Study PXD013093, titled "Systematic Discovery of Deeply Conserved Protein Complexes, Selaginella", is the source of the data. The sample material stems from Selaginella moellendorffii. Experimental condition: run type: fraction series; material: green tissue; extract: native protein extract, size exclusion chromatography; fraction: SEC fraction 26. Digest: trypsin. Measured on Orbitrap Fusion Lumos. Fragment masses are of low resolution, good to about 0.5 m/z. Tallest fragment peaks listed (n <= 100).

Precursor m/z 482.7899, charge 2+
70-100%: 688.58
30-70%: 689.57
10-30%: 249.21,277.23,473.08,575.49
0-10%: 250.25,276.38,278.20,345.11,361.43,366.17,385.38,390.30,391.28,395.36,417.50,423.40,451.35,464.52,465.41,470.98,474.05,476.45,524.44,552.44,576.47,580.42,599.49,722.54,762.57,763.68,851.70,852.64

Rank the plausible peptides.
IYIVDTLK - firm

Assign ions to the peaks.
249.21 a2+
277.23 b2+
390.30 b3+
391.28 b3+ isotope
476.45 y4+
575.49 y5+
688.58 y6+
689.57 y6+ isotope
851.70 y7+
852.64 y7+ isotope

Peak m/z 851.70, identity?
The peak at m/z 851.70 comes from y7+, that is, the last 7 residues (YIVDTLK), charge 1+.

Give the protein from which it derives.
Methanethiol oxidase (SELMODRAFT_271613, D8SIT4), residues 108 to 115; the same sequence is also encoded elsewhere (other genes: 1).

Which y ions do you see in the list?
y4, y5, y6 and y7.

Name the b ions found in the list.
b2 and b3.